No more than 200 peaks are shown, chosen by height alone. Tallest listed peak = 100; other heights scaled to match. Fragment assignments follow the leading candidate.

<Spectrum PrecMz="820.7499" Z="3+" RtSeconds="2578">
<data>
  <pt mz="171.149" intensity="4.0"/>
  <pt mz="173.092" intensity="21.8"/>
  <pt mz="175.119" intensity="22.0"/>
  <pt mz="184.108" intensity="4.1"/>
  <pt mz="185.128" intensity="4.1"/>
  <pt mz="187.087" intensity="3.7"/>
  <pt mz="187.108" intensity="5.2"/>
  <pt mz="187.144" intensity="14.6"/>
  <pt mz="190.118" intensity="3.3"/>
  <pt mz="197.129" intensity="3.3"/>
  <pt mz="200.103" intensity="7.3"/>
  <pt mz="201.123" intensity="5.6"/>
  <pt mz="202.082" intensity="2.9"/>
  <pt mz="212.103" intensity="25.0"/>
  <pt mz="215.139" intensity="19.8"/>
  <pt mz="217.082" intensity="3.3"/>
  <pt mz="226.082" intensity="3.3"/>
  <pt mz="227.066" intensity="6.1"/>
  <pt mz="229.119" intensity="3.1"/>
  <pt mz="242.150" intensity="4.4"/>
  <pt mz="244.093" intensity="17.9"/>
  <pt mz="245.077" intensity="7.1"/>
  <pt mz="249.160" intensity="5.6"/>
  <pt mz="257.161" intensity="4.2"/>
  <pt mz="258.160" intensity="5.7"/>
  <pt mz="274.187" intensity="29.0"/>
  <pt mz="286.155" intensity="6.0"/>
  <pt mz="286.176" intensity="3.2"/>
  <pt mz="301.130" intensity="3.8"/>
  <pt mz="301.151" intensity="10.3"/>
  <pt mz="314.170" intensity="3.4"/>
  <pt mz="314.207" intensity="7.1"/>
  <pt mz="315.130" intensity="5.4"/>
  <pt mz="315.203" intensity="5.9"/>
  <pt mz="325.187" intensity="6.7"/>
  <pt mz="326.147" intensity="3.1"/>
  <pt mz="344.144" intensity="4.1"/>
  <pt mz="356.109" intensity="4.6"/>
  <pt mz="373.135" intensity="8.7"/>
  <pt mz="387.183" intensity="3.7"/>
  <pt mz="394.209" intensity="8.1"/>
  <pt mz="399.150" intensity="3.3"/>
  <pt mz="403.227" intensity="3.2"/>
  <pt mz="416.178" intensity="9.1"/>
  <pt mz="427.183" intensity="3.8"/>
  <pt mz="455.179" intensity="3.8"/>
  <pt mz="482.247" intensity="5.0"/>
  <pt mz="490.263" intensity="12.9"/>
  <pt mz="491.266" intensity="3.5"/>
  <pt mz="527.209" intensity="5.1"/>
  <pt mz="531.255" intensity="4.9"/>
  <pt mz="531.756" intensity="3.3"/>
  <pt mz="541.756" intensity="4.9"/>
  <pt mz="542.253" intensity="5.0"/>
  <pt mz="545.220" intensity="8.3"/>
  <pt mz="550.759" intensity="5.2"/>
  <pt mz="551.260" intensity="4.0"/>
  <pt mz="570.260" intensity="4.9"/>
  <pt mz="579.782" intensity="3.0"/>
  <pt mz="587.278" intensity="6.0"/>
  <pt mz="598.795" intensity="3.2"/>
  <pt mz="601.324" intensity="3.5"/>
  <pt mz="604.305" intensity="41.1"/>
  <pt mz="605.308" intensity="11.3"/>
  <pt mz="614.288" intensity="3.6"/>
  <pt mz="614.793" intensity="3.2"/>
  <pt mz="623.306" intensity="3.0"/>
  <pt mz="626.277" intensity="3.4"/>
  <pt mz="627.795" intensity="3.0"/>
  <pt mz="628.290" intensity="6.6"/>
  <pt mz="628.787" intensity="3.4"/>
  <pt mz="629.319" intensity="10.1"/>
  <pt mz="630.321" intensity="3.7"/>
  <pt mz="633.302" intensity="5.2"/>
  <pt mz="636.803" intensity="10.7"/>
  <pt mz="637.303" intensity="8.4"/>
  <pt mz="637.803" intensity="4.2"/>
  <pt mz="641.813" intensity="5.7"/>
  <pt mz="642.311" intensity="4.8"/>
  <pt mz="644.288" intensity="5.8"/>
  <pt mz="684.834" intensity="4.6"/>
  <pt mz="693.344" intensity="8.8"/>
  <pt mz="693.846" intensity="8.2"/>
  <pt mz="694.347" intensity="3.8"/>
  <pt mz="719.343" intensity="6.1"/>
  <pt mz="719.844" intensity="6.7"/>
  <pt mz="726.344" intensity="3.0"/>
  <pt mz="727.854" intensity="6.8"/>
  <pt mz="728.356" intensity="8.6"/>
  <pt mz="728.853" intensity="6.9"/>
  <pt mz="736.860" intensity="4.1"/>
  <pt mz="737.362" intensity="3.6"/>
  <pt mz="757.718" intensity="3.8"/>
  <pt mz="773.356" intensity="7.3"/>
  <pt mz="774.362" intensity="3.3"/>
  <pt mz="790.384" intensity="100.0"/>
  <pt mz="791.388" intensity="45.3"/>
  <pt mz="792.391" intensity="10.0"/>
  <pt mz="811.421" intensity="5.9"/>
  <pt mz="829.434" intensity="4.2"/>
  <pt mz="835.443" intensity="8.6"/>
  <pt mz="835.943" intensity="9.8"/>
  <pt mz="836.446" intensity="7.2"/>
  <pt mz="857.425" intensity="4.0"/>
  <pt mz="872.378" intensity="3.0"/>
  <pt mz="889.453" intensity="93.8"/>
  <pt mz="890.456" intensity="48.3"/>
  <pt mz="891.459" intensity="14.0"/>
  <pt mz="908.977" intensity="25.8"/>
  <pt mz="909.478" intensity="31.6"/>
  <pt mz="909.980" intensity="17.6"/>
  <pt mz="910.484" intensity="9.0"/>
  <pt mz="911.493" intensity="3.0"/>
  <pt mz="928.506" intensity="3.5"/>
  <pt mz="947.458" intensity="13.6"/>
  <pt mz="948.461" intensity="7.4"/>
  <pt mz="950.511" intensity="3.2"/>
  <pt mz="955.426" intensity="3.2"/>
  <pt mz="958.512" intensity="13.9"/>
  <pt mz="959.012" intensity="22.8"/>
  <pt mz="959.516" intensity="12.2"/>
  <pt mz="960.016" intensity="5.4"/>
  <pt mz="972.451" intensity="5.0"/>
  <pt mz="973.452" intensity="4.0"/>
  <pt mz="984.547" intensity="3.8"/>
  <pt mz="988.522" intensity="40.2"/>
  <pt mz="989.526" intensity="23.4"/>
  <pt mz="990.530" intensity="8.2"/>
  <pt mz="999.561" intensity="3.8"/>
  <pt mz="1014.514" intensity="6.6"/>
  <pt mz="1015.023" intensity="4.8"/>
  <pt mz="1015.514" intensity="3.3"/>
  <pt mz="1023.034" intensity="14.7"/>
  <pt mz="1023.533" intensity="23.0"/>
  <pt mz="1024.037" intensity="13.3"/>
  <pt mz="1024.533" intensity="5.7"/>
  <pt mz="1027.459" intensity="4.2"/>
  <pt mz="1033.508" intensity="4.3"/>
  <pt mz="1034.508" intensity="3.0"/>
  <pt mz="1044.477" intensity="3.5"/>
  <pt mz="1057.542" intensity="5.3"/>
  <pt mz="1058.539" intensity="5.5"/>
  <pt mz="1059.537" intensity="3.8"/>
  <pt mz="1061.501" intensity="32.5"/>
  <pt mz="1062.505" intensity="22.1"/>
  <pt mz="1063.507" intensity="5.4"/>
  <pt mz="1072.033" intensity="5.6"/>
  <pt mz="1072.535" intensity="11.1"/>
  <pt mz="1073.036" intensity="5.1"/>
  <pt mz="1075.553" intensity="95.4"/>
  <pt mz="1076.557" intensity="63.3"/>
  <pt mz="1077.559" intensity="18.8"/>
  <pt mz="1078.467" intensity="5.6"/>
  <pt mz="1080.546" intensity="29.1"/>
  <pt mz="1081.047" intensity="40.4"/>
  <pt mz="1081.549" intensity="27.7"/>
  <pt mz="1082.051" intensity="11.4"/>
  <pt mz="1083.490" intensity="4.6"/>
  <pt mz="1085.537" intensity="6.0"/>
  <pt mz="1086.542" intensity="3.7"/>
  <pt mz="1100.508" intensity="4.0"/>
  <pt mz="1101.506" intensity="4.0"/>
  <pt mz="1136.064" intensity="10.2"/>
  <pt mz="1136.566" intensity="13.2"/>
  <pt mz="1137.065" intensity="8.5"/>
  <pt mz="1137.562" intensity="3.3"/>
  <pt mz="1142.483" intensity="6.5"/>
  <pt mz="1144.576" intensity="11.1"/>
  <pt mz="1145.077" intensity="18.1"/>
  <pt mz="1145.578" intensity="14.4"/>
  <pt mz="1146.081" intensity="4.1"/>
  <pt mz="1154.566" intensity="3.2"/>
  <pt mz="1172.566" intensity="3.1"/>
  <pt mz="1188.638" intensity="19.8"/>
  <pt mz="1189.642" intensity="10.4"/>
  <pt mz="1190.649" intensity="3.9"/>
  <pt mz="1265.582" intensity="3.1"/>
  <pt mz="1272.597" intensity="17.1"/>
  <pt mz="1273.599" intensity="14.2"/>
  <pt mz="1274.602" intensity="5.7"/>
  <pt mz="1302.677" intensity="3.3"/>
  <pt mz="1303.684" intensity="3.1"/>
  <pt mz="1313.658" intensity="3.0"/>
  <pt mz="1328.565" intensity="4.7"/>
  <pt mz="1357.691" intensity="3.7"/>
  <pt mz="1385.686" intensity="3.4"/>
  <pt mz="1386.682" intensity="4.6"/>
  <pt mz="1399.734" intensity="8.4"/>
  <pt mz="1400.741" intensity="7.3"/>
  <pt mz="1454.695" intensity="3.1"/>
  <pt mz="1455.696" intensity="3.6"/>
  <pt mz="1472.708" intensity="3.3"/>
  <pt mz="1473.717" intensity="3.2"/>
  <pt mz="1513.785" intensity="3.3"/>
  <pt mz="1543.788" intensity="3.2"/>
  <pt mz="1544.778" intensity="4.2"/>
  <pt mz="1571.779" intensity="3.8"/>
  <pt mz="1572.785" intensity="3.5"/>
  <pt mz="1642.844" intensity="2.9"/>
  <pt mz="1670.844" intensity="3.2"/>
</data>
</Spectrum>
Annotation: {"175.119": "y_1 +R", "274.187": "y_2 +V", "403.227": "y_3 +E", "490.263": "y_4 +S", "604.305": "y_5 +N", "790.384": "y_6 +W", "889.453": "y_7 +V", "988.522": "y_8 +V", "1075.553": "y_9 +S", "1188.638": "y_10 +I", "1302.677": "y_11 +N", "1399.734": "y_12 +P", "1513.785": "y_13 +N", "835.443": "y_14(2+) +R", "908.977": "y_15(2+) +F", "958.512": "y_16(2+) +V", "1023.034": "y_17(2+) +E", "1080.546": "y_18(2+) +D", "1144.576": "y_19(2+) +Q", "173.092": "b_2 +TA", "301.151": "b_3 +Q", "416.178": "b_4 +D", "545.220": "b_5 +E", "644.288": "b_6 +V", "947.458": "b_8 +FR", "1061.501": "b_9 +N", "531.255": "b_9(2+)", "579.782": "b_10(2+) +P", "1272.597": "b_11 +N", "636.803": "b_11(2+)", "1385.686": "b_12 +I", "693.344": "b_12(2+)", "1472.708": "b_13 +S", "736.860": "b_13(2+)", "1571.779": "b_14 +V", "1670.844": "b_15 +V", "257.161": "y_2-NH3", "587.278": "y_5-NH3", "387.183": "y_6-NH3(2+)", "1057.542": "y_9-H2O", "1014.514": "y_17-NH3(2+)", "1072.033": "y_18-NH3(2+)", "1136.064": "y_19-NH3(2+)", "399.150": "b_4-NH3", "527.209": "b_5-H2O", "626.277": "b_6-H2O", "1044.477": "b_9-NH3", "627.795": "b_11-H2O(2+)", "628.290": "b_11-NH3(2+)", "684.834": "b_12-NH3(2+)", "1454.695": "b_13-H2O", "1455.696": "b_13-NH3", "727.854": "b_13-H2O(2+)", "1033.508": "a_9", "1357.691": "a_12", "1543.788": "a_14", "1642.844": "a_15", "184.108": "internal NP-CO", "187.108": "internal SV", "200.103": "internal AQ", "201.123": "internal IS", "202.082": "internal NS", "212.103": "internal NP", "217.082": "internal SE", "227.066": "internal DE-H2O", "229.119": "internal EV", "244.093": "internal QD", "245.077": "internal DE", "258.160": "internal VW-CO", "286.155": "internal VW", "286.176": "internal SVV", "301.130": "internal WN", "315.130": "internal AQD", "325.187": "internal PNI", "326.147": "internal NPN", "344.144": "internal DEV", "373.135": "internal QDE", "482.247": "internal RNPN", "491.266": "y_4 M+1", "531.756": "b_9(2+) M+1", "605.308": "y_5 M+1", "628.787": "b_11-NH3(2+) M+1", "637.303": "b_11(2+) M+1", "637.803": "b_11(2+) M+2", "693.846": "b_12(2+) M+1", "694.347": "b_12(2+) M+2", "728.356": "b_13-H2O(2+) M+1", "728.853": "b_13-H2O(2+) M+2", "737.362": "b_13(2+) M+1", "791.388": "y_6 M+1", "792.391": "y_6 M+2", "835.943": "y_14(2+) M+1", "836.446": "y_14(2+) M+2", "890.456": "y_7 M+1", "891.459": "y_7 M+2", "909.478": "y_15(2+) M+1", "909.980": "y_15(2+) M+2", "910.484": "y_15(2+) M+3", "948.461": "b_8 M+1", "959.012": "y_16(2+) M+1", "959.516": "y_16(2+) M+2", "960.016": "y_16(2+) M+3", "989.526": "y_8 M+1", "990.530": "y_8 M+2", "1015.023": "y_17-NH3(2+) M+1", "1023.533": "y_17(2+) M+1", "1024.037": "y_17(2+) M+2", "1024.533": "y_17(2+) M+3", "1034.508": "a_9 M+1", "1058.539": "y_9-H2O M+1", "1059.537": "y_9-H2O M+2", "1062.505": "b_9 M+1", "1063.507": "b_9 M+2", "1072.535": "y_18-NH3(2+) M+1", "1073.036": "y_18-NH3(2+) M+2", "1076.557": "y_9 M+1", "1077.559": "y_9 M+2", "1081.047": "y_18(2+) M+1", "1081.549": "y_18(2+) M+2", "1082.051": "y_18(2+) M+3", "1136.566": "y_19-NH3(2+) M+1", "1137.065": "y_19-NH3(2+) M+2", "1137.562": "y_19-NH3(2+) M+3", "1145.077": "y_19(2+) M+1", "1145.578": "y_19(2+) M+2", "1146.081": "y_19(2+) M+3", "1189.642": "y_10 M+1", "1190.649": "y_10 M+2", "1273.599": "b_11 M+1", "1274.602": "b_11 M+2", "1303.684": "y_11 M+1", "1386.682": "b_12 M+1", "1400.741": "y_12 M+1", "1473.717": "b_13 M+1", "1572.785": "b_14 M+1"}
Rank 1: TAQDEVFRNPNISVVWNSEVR - almost certain
Formula: C107H166N32O35
Source protein: Thioredoxin reductase (Cthe_1946, A3DGT5)
Precursor neutral mass: 2459.228 Da
Stretches of unproven order: T1-A2

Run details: Experimental condition: organism: SEM1b microbial consortium (Ruminiclostridium thermocellum, Coprothermobacter proteolyticus, Methanothermobacter thermautotrophicus and others); material: cells from culture; medium: spruce cellulose medium; time: 23 h. The digest was prepared with trypsin. MS2 spectra: HCD, acquired on Q Exactive.